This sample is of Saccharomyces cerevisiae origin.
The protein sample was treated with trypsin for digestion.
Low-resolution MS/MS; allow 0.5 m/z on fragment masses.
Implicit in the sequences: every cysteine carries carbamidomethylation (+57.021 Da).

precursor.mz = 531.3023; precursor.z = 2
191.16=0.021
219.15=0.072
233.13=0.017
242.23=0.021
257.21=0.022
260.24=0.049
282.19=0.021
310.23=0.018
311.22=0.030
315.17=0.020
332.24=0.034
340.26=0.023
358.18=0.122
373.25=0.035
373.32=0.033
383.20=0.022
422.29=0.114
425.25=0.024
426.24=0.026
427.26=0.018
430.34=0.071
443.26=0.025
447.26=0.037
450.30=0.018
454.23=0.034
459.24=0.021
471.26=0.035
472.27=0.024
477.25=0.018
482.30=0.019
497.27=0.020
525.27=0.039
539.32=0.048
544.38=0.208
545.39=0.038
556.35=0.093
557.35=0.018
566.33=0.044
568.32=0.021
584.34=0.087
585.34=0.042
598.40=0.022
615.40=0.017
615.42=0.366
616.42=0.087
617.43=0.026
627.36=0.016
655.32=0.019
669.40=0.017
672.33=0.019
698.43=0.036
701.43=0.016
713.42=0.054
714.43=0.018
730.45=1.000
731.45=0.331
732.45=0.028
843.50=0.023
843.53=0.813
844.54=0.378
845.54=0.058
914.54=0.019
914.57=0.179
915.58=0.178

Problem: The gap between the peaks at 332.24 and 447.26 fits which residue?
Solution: A gap of 115.02 fits aspartate (D), residue mass 115.03.

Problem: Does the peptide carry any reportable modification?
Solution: No.

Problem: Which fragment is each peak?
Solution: y2 +LK = 260.24; y3 +I = 373.25; y4 +G = 430.34; y5 +N = 544.38; y6 +A = 615.42; y7 +D = 730.45; y8 +L = 843.53; y8++ = 422.29; y9 +A = 914.57; b2 +FA = 219.15; b3 +L = 332.24; b4 +D = 447.26; b9 = 915.58; y2-H2O = 242.23; y6-NH3 = 598.40; y7-NH3 = 713.42; a2 = 191.16; y5 M+1 = 545.39; y6 M+1 = 616.42; y7-NH3 M+1 = 714.43; y7 M+1 = 731.45; y8 M+1 = 844.54

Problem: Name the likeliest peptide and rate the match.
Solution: FALDANGILK (prob. 0.99)

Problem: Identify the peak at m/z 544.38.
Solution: Peak m/z 544.38 -> y5: the last 5 residues (NGILK), charge 1+.

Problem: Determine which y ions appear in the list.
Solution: y2, y3, y4, y5, y6, y7, y8 and y9.

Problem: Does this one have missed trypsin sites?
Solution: None were missed.